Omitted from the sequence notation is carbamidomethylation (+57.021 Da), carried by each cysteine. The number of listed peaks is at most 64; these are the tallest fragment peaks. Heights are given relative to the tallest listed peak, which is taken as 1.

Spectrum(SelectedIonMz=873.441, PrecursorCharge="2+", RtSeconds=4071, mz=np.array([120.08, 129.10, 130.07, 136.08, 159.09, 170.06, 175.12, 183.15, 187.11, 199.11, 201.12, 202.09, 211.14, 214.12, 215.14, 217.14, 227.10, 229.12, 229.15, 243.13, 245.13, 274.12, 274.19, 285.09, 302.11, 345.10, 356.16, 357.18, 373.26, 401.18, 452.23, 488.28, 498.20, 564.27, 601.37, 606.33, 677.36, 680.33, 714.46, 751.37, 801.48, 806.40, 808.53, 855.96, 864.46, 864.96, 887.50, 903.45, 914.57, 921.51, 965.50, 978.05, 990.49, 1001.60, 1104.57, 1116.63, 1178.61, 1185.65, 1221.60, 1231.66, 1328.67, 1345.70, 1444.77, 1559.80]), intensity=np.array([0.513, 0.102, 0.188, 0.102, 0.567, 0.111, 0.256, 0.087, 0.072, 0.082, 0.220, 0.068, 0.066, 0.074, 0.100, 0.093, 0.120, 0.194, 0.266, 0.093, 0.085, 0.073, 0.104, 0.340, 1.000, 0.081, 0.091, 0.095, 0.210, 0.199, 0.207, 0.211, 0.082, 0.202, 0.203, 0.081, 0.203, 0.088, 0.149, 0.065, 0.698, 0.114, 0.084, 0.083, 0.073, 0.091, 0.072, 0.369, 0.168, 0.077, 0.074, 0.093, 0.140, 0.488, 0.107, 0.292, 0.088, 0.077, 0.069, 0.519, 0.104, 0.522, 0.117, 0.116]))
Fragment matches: y1 +R = 175.12 | y2 +V = 274.19 | y3 +V = 373.26 | y4 +D = 488.28 | y5 +L = 601.37 | y6 +L = 714.46 | y7 +S = 801.48 | y8 +I = 914.57 | y9 +S = 1001.60 | y10 +D = 1116.63 | y11 +N(deam) = 1231.66 | y12 +N = 1345.70 | y13 +V = 1444.77 | y14 +D = 1559.80 | b2 +WD = 302.11 | b3 +V = 401.18 | y12-NH3 = 1328.67 | b4-NH3 = 498.20 | a2 = 274.12 | internal-SI = 201.12 | internal-VN = 214.12 | internal-LD = 229.12 | internal-NN(deam)D = 345.10 | imm W = 159.09
Candidates, best first:
* WDVNN(deam)DSISLLDVVR (prob. 40%)
Precursor neutral mass: 1744.867 Da

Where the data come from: The sample was taken from Photorhabdus laumondii. Protease used: trypsin. The mass spectrometer was Q Exactive.